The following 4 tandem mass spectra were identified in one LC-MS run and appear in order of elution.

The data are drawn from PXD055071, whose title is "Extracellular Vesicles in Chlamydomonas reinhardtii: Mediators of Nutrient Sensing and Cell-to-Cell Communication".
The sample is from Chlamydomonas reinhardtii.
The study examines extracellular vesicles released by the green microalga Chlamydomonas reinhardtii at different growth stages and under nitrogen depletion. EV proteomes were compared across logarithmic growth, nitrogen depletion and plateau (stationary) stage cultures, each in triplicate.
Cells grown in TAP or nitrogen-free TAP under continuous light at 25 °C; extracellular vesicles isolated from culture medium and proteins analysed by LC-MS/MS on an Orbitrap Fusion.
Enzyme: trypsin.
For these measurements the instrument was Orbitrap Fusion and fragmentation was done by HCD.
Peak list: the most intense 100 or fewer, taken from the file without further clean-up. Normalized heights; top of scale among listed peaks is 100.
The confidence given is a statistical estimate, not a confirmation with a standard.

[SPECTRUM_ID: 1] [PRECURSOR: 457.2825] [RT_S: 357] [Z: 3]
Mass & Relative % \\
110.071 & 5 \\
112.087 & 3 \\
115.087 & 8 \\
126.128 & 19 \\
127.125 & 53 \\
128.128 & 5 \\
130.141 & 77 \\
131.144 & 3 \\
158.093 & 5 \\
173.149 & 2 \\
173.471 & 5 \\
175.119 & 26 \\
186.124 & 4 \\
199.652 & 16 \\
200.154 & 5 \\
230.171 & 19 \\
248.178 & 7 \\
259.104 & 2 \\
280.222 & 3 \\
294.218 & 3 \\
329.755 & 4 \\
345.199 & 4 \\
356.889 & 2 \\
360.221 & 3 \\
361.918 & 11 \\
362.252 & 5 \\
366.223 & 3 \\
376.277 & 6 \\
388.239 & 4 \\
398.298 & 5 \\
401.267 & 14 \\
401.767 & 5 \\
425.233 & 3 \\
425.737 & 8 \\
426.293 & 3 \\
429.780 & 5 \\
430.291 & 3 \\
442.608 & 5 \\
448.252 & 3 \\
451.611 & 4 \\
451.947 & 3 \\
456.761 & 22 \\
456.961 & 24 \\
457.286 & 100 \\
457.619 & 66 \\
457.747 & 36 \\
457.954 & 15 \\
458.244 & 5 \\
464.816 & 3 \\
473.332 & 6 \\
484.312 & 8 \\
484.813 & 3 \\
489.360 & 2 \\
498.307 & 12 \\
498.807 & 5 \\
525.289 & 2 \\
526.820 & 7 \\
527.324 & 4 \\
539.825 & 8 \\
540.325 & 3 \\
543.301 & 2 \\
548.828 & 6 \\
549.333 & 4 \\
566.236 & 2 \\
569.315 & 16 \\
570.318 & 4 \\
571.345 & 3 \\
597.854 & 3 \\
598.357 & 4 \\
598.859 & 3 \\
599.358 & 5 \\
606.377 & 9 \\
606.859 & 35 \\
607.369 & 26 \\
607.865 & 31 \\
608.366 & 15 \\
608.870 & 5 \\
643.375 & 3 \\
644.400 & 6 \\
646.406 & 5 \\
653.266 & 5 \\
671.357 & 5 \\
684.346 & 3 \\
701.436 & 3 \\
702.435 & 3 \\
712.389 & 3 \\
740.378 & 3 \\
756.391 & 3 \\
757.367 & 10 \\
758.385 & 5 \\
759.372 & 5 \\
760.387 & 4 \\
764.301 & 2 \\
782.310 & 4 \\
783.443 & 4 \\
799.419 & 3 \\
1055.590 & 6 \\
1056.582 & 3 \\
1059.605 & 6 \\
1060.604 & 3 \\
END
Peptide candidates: {"[+229.1629]-K[+229.1629]VDGHTVR": 0.99}
Assigned peaks:
175.12: y1
569.32: y5
684.35: y6
294.22: b1 2+
401.27: b3 2+
429.78: b4 2+
498.31: b5 2+
548.83: b6 2+
598.36: b7 2+
158.09: y1-NH3
539.83: b6-H2O 2+
451.61: precursor-NH3 3+
457.29: precursor 3+
110.07: imm H
112.09: imm R-NH3
230.17: cleaved tag
126.13: reporter
127.13: reporter
128.13: reporter
130.14: reporter
131.14: reporter
401.77: b3 2+ M+1
451.95: precursor-NH3 3+ M+1
457.62: precursor 3+ M+1
457.95: precursor 3+ M+2
498.81: b5 2+ M+1
540.33: b6-H2O 2+ M+1
549.33: b6 2+ M+1
570.32: y5 M+1
598.86: b7 2+ M+1

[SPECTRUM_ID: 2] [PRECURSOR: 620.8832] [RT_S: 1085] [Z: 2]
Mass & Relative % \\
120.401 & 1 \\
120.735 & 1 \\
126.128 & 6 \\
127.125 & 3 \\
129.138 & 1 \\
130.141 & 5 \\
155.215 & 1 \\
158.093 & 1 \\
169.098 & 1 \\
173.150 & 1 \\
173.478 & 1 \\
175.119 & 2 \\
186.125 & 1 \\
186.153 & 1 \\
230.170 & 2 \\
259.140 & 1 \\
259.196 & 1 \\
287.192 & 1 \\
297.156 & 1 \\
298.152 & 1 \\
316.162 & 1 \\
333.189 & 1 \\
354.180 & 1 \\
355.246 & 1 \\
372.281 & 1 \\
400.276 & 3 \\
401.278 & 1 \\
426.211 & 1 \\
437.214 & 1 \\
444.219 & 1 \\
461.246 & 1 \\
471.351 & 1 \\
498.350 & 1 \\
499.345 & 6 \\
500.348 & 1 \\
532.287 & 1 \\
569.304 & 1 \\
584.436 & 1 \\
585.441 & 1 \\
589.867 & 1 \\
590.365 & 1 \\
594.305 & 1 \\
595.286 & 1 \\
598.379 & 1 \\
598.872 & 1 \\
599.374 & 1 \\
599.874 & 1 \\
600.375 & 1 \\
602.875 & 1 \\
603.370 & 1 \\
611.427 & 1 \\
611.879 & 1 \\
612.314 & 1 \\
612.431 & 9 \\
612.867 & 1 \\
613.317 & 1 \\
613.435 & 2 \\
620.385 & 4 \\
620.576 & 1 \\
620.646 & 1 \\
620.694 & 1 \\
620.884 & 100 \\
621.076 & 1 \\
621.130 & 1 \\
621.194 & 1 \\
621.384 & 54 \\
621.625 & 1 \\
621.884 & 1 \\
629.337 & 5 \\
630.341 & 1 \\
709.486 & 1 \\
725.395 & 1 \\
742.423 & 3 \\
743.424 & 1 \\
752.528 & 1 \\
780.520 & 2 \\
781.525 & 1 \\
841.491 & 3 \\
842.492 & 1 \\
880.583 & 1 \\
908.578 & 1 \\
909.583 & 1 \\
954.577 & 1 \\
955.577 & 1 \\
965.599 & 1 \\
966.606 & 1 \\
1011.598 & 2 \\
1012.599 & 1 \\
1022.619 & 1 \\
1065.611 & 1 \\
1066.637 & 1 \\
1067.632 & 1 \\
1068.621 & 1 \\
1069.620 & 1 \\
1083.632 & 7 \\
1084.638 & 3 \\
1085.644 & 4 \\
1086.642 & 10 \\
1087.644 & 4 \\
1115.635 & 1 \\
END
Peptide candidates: {"[+229.1629]-GLVIPAQGTR": 0.99}
Assigned peaks:
175.12: y1
333.19: y3
461.25: y4
532.29: y5
629.34: y6
742.42: y7
841.49: y8
954.58: y9
287.19: b1
400.28: b2
499.35: b3
612.43: b4
709.49: b5
780.52: b6
908.58: b7
965.60: b8
158.09: y1-NH3
259.14: y2-NH3
316.16: y3-NH3
444.22: y4-NH3
612.31: y6-NH3
725.40: y7-NH3
259.20: a1
372.28: a2
471.35: a3
584.44: a4
752.53: a6
880.58: a7
611.88: precursor-H2O 2+
620.88: precursor 2+
169.10: internal PA
297.16: internal PAQ
354.18: internal PAQG
230.17: cleaved tag
126.13: reporter
127.13: reporter
129.14: reporter
130.14: reporter
401.28: b2 M+1
500.35: b3 M+1
585.44: a4 M+1
613.32: y6-NH3 M+1
613.44: b4 M+1
630.34: y6 M+1
743.42: y7 M+1
781.53: b6 M+1
842.49: y8 M+1
909.58: b7 M+1
955.58: y9 M+1
966.61: b8 M+1

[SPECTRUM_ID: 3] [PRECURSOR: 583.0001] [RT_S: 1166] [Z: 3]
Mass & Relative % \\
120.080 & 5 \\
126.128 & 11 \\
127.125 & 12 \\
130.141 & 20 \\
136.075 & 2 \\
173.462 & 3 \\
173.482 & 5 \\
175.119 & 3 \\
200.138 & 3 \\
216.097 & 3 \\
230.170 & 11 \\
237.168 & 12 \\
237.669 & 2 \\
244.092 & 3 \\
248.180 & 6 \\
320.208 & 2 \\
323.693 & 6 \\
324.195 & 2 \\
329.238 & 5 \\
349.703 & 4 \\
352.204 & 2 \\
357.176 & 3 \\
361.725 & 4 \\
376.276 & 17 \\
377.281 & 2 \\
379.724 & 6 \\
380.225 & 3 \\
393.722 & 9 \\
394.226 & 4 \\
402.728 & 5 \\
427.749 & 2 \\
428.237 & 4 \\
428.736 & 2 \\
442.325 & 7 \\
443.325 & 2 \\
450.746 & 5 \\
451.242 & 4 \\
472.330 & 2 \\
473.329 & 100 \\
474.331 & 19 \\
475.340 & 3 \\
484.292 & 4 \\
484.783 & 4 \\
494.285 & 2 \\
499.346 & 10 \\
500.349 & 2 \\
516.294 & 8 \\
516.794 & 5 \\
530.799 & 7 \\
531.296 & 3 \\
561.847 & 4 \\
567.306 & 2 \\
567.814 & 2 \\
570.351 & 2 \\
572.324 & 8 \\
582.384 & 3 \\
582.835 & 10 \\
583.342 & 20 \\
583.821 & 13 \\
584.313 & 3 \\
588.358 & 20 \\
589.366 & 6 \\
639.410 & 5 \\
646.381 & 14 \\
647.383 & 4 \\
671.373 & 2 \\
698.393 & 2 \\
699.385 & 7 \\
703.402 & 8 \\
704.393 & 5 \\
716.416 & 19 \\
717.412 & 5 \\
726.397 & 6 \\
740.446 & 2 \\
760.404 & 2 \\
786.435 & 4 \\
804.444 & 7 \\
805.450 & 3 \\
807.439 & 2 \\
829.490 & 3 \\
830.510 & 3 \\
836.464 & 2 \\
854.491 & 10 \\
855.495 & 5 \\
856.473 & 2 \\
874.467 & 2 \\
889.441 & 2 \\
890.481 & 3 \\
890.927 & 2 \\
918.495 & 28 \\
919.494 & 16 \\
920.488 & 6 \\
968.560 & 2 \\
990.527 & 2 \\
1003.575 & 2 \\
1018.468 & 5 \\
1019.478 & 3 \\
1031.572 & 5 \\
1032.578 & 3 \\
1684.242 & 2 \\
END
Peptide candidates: {"[+229.1629]-VLGM[+15.9949]GTNIQDPK[+229.1629]": 0.99}
Assigned peaks:
376.28: y1
473.33: y2
237.17: y2 2+
588.36: y3
716.42: y4
829.49: y5
329.24: b1
442.33: b2
499.35: b3
646.38: b4
703.40: b5
804.44: b6
918.50: b7
1031.57: b8
570.35: y3-H2O
698.39: y4-H2O
699.39: y4-NH3
349.70: y4-H2O 2+
582.38: b4-CH4SO
786.44: b6-H2O
854.49: b7-CH4SO
216.10: internal TN
244.09: internal QD
357.18: internal IQD
230.17: cleaved tag
126.13: reporter
127.13: reporter
130.14: reporter
237.67: y2 2+ M+1
377.28: y1 M+1
443.33: b2 M+1
474.33: y2 M+1
500.35: b3 M+1
589.37: y3 M+1
647.38: b4 M+1
805.45: b6 M+1
855.50: b7-CH4SO M+1
919.49: b7 M+1
1032.58: b8 M+1

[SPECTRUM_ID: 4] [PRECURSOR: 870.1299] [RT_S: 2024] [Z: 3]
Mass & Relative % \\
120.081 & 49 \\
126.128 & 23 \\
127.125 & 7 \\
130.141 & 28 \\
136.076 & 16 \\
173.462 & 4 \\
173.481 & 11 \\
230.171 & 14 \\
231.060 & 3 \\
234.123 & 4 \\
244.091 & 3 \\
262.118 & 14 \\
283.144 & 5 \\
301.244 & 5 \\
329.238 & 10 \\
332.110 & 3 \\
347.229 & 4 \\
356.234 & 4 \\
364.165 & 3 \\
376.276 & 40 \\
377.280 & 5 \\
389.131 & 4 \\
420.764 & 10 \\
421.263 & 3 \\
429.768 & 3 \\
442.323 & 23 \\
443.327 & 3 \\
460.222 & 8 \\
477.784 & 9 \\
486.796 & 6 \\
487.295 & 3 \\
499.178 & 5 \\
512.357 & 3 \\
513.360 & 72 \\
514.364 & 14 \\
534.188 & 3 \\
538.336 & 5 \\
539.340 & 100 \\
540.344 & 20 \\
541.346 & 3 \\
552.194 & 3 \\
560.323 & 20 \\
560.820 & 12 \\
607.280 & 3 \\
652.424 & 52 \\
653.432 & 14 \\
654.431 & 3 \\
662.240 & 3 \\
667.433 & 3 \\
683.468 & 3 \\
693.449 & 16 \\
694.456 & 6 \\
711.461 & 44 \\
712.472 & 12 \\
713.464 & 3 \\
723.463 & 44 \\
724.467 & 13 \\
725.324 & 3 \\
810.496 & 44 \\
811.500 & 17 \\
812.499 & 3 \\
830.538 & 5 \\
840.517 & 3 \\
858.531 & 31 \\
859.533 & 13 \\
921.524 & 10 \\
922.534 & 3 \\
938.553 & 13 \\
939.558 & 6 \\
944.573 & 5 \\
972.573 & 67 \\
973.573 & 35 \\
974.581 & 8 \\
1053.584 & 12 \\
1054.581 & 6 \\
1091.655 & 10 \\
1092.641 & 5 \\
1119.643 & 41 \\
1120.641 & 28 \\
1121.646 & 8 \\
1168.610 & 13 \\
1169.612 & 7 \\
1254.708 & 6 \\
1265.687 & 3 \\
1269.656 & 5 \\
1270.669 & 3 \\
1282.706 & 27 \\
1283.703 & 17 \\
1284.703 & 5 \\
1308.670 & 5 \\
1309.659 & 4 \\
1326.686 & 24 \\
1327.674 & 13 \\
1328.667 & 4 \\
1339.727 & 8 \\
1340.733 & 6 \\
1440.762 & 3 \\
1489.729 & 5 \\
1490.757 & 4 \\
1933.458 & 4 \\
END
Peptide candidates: {"[+229.1629]-VLAPTFNFYGTDDQSAIYK[+229.1629]": 0.99}
Assigned peaks:
376.28: y1
539.34: y2
652.42: y3
723.46: y4
810.50: y5
938.55: y6
1053.58: y7
1168.61: y8
1269.66: y9
1326.69: y10
1489.73: y11
329.24: b1
442.32: b2
513.36: b3
711.46: b5
858.53: b6
972.57: b7
1119.64: b8
1282.71: b9
1339.73: b10
1440.76: b11
921.52: y6-NH3
1308.67: y10-H2O
693.45: b5-H2O
840.52: b6-H2O
1265.69: b9-NH3
301.24: a1
683.47: a5
830.54: a6
944.57: a7
1091.66: a8
1254.71: a9
231.06: internal DD
234.12: internal FN-CO
244.09: internal DQ
262.12: internal FN
332.11: internal TDD
389.13: internal GTDD
460.22: internal PTFN
120.08: imm F
136.08: imm Y
230.17: cleaved tag
126.13: reporter
127.13: reporter
130.14: reporter
377.28: y1 M+1
443.33: b2 M+1
514.36: b3 M+1
540.34: y2 M+1
541.35: y2 M+2
653.43: y3 M+1
654.43: y3 M+2
694.46: b5-H2O M+1
724.47: y4 M+1
811.50: y5 M+1
812.50: y5 M+2
859.53: b6 M+1
922.53: y6-NH3 M+1
939.56: y6 M+1
973.57: b7 M+1
974.58: b7 M+2
1054.58: y7 M+1
1120.64: b8 M+1
1121.65: b8 M+2
1169.61: y8 M+1
1270.67: y9 M+1
1283.70: b9 M+1
1284.70: b9 M+2
1340.73: b10 M+1